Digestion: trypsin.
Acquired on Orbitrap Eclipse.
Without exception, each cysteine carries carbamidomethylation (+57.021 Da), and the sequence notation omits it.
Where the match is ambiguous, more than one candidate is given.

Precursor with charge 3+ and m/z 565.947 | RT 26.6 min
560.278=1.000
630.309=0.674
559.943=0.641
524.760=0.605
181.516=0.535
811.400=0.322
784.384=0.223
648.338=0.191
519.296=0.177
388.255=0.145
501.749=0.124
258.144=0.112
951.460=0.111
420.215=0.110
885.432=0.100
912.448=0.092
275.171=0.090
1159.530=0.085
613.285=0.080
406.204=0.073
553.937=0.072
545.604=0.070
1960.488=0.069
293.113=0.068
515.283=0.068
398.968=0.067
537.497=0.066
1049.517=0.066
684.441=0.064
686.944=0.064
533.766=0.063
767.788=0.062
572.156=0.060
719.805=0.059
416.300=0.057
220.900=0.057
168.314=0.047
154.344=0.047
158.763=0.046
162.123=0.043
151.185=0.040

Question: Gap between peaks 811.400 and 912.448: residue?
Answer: The two peaks differ by 101.048; this matches threonine (T), residue mass 101.048.

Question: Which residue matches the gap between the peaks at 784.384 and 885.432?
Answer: The spacing of 101.048 matches threonine (T), whose residue mass is 101.048.

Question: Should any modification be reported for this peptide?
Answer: No reportable modification.

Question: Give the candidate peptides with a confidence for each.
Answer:
1) KLEGSDPGTYEMIQK (confidence 99%)

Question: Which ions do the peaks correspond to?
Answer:
258.144  b5^2
275.171  y2
293.113  internal-YE
388.255  y3
406.204  y6^2
515.283  b5
519.296  y4
533.766  y9^2
559.943  parent-H2O^3
560.278  parent-H2O^3 iso1
613.285  b6-NH3
630.309  b6
648.338  y5
784.384  b8
811.400  y6
885.432  b9
912.448  y7
951.460  y8-H2O
1159.530  b11-H2O

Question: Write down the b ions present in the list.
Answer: b5, b6, b8 and b9.

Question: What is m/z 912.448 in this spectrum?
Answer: The ion observed at m/z 912.448 is y7. It represents the last 7 residues (TYEMIQK), charge 1+.

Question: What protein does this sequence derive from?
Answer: Cilia- and flagella-associated protein 58 (CFAP58, A8HUA1), residues 704 to 718 (shared; other genes: 1).